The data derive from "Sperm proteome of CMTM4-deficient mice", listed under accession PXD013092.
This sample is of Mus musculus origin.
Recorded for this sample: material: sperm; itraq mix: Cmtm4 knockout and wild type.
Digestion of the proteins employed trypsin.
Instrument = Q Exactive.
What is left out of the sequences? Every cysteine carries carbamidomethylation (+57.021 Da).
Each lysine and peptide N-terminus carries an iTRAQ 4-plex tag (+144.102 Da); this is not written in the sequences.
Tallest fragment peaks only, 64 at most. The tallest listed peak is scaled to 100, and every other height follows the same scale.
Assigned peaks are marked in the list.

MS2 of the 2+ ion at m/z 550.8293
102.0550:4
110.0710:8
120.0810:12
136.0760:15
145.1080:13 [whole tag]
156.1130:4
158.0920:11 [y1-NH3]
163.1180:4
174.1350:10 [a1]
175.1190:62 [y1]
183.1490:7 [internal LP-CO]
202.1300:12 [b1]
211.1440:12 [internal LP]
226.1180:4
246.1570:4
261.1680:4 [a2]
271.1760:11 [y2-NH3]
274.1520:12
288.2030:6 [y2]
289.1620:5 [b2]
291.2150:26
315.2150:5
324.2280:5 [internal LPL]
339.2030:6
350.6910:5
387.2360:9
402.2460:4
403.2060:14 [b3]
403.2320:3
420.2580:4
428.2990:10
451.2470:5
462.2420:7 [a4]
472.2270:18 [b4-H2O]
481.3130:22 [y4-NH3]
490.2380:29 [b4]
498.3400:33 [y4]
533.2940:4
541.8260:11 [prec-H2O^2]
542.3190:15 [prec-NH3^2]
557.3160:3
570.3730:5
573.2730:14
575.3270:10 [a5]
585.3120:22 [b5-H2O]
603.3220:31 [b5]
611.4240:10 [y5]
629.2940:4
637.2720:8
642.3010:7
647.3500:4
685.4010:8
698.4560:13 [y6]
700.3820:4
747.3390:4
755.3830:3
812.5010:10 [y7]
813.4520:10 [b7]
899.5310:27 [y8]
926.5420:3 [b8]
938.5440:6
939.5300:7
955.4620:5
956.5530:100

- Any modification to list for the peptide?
  No modifications to list.

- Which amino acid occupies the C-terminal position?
  R, arginine.

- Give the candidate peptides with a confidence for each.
  1. GSNSLPLLR: 0.99

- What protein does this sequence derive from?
  Transmembrane protein 33 (Tmem33, Q9CR67), residues 135 to 143.

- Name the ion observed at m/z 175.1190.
  The peak at m/z 175.1190 belongs to y1, i.e. the last residue (R), charge 1+.

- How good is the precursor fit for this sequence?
  The mass error is -2.8 ppm, as the calculated m/z is 550.8308.

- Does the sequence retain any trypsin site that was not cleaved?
  Missed cleavages: none.